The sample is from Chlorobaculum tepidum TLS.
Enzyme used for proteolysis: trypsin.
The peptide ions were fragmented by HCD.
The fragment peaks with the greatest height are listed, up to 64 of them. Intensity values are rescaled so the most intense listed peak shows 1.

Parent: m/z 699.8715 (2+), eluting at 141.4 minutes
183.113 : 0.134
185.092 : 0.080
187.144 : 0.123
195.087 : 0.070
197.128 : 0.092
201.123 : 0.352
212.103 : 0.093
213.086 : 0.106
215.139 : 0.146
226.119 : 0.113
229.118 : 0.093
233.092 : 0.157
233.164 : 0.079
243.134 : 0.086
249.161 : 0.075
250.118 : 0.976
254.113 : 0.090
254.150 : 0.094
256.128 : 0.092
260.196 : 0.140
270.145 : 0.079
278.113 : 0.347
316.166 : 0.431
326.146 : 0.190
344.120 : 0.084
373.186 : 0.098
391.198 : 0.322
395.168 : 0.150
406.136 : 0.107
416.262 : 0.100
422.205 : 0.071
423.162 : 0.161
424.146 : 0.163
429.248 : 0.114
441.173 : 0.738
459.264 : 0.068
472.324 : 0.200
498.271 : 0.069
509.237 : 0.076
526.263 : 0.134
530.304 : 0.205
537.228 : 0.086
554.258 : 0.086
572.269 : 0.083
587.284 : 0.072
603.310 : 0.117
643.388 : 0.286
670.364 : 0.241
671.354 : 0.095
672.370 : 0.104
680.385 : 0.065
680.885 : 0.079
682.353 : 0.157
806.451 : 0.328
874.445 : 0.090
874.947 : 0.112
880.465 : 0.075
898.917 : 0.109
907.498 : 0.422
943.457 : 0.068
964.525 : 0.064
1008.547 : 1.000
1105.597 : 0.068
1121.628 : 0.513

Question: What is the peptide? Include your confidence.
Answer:
  NYLTTYLNGALR - 0.99

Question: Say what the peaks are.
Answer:
- y9+, 1008.547
- a2+, 250.118
- y10+, 1121.628
- y8+, 907.498
- b2+, 278.113
- y7+, 806.451
- b3+, 391.198
- y6+, 643.388
- y5+, 530.304
- int(LT), 215.139
- int(LT-CO), 187.144
- y4+, 416.262
- b3-H2O+, 373.186
- int(LT-H2O), 197.128

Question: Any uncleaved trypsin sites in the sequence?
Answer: None.

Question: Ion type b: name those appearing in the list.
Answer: b2 and b3.

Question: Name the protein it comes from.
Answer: Membrane protein, putative (CT0363, Q8KFG3), residues 54 to 65.

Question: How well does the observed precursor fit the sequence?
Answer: The calculated m/z comes out at 699.8724, for an error of -1.3 ppm.